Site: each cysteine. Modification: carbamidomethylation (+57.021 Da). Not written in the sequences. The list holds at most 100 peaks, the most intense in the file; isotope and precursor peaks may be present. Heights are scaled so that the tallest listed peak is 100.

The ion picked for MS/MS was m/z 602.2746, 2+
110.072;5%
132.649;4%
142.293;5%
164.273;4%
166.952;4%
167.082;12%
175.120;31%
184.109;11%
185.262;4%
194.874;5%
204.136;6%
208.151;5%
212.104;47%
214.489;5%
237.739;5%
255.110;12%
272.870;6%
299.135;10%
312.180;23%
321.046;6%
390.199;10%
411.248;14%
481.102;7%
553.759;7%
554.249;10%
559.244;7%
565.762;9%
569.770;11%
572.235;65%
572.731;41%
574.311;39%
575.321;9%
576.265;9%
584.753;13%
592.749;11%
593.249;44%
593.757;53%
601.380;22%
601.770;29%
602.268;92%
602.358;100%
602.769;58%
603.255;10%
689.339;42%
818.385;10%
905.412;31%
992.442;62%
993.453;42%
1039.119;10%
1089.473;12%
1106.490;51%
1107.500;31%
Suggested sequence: PNSSEDYVHR - high
Formula: C50H74N16O19
Calculated monoisotopic mass: 1202.5316 Da
Organism: Homo sapiens
Observed mass: 1202.535 Da
Order not shown by the fragments: none
Fragment annotation:
| m/z | ion |
|---|---|
| 992.442 | y8 |
| 593.757 | precursor-NH3++ |
| 1106.490 | y9 |
| 212.104 | b2 |
| 689.339 | y5 |
| 993.453 | y8 M+1 |
| 574.311 | y4 |
| 905.412 | y7 |
| 1107.500 | y9 M+1 |
| 175.120 | y1 |
| 312.180 | y2 |
| 411.248 | y3 |
| 1089.473 | y9-NH3 |
| 184.109 | a2 |
| 818.385 | y6 |
| 299.135 | b3 |
| 110.072 | imm H |

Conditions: The sample originates from Homo sapiens. Precursor fragmentation: HCD.